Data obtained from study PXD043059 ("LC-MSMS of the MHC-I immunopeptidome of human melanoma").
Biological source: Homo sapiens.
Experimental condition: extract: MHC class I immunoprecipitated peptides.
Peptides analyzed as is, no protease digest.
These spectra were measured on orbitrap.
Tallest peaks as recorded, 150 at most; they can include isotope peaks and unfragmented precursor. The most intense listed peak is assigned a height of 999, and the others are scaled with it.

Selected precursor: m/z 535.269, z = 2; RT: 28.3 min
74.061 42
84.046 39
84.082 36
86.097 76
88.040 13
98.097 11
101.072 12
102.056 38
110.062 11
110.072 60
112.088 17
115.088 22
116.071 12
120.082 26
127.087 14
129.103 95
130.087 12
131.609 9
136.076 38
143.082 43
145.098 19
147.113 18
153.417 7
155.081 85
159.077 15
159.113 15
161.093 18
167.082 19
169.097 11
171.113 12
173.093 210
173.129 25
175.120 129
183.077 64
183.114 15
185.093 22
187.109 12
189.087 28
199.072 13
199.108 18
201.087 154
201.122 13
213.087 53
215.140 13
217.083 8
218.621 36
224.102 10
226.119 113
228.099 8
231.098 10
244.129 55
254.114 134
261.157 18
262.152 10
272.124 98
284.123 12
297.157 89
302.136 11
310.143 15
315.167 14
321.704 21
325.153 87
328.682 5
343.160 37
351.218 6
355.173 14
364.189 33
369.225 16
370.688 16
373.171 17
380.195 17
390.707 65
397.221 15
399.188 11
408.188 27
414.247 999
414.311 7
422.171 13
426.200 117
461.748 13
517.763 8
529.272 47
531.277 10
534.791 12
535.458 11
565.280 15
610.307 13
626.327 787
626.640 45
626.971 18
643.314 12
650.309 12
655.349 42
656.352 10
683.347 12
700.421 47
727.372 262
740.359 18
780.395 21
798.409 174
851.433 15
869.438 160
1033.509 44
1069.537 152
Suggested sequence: EAAATPDPAAR (0.99)
Mods: none
Molecular formula: C44H72N14O17
Theoretical neutral mass: 1068.5200 Da
Bond coverage: 7 of 10
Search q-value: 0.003
Organism: Homo sapiens
Precursor neutral mass: 1068.523 Da
Peak identities: 74.061 is imm(T), 84.046 is imm(E-H2O), 88.040 is imm(D), 102.056 is a_1, 112.088 is imm(R-NH3), 115.088 is int. AA-CO, 143.082 is int. AA, 169.097 is int. PA, 171.113 is int. TP-CO, 173.093 is a_2, 175.120 is y_1, 183.077 is b_2-H2O, 185.093 is int. PD-CO, 199.108 is int. TP, 201.087 is b_2, 213.087 is int. PD, 244.129 is a_3, 254.114 is b_3-H2O, 272.124 is b_3, 284.123 is int. DPA, 315.167 is a_4, 325.153 is b_4-H2O, 343.160 is b_4, 364.189 is y_7++, 390.707 is y_8-H2O++, 397.221 is y_4-NH3, 414.247 is y_4, 426.200 is b_5-H2O, 461.748 is y_10-H2O++, 529.272 is y_5, 626.327 is y_6, 727.372 is y_7, 780.395 is y_8-H2O, 798.409 is y_8, 851.433 is y_9-H2O, 869.438 is y_9